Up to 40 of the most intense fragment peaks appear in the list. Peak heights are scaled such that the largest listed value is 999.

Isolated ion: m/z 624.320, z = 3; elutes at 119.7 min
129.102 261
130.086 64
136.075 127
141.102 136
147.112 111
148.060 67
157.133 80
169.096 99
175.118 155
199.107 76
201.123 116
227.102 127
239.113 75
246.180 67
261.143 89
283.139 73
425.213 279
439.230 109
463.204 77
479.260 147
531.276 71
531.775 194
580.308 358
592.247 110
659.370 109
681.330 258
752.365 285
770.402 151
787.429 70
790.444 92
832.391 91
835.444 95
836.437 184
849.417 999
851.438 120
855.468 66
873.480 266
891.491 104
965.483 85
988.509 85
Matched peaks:
ion	m/z
immonium Y	136.075
int. PA-CO	141.102
int. PA	169.096
y1	175.118
int. TP	199.107
a2	201.123
int. HT	239.113
int. PAN	283.139
y7²⁺	425.213
y3	439.230
b4	479.260
b5	580.308
y5	681.330
y6	752.365
b7	790.444
y7-NH3	832.391
y7	849.417
b8-H2O	873.480
b8	891.491
Proposed peptide: DLIHTPLTMPANQYTR, confident, 99%
Matched intensity: 63% | Bond coverage: 9 of 15 | Observed mass: 1869.938 Da

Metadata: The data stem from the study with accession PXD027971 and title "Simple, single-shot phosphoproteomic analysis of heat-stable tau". The study's record names Macaca mulatta and Rattus norvegicus. Sample details: material: dorsolateral prefrontal cortex; time: 25.3 years of age; age group: aged; extract: heat-stable fraction, total lysate (unenriched). The protease here was trypsin. Measurements were performed with Q Exactive as the instrument.